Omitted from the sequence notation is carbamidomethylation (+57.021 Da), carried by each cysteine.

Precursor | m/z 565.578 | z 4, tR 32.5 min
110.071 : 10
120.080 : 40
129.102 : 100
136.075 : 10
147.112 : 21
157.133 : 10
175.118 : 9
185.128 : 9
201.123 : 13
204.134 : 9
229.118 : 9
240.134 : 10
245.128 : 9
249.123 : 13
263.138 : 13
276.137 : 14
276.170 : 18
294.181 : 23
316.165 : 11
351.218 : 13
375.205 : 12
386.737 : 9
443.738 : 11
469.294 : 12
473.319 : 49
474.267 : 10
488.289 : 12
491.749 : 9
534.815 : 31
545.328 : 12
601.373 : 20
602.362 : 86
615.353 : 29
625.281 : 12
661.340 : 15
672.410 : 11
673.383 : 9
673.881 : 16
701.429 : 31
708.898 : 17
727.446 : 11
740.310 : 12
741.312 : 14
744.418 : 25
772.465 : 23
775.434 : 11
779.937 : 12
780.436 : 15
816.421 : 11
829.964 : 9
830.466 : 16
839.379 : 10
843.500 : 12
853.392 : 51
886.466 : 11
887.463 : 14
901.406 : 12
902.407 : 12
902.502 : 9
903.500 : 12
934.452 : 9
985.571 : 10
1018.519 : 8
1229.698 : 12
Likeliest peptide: M[Oxidation]KVLIATEKPFAAAAVEGIRK (0.99)
Calculated mass: 2258.2821 Da
Intensity explained: 60%
Bond coverage: 15 of 20
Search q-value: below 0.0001
Fragment assignments:
y1 +K: 147.112
y4 +GIR: 473.319
y5 +E: 602.362
y6 +V: 701.429
y6++: 351.218
y7 +A: 772.465
y7++: 386.737
y8 +A: 843.500
y10 +AA: 985.571
y12 +PF: 1229.698
y12++: 615.353
y16++: 829.964
b2 +M[Oxidation]K: 276.137
b3 +V: 375.205
b4 +L: 488.289
b5 +I: 601.373
b6 +A: 672.410
b8 +TE: 902.502
b12++: 673.383
b13++ +A: 708.898
b14++ +A: 744.418
b15++ +A: 779.937
y1-H2O: 129.102
int(IA-CO): 157.133
int(IA): 185.128
int(VE-CO): 201.123
int(VE): 229.118
int(PF): 245.128
int(PFA): 316.165
imm. F: 120.080
b15++ isotope: 780.436
y16++ isotope: 830.466

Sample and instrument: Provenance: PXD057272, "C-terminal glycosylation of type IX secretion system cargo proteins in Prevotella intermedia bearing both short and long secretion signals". Biological source: Prevotella intermedia ATCC 25611 = DSM 20706. Sample details: strain: ATCC 25611; medium: brain-heart infusion and tryptic soy broth with hemin, vitamin K and cysteine; time: 24 h growth. Enzyme used for proteolysis: trypsin. The instrument was Orbitrap Fusion Lumos.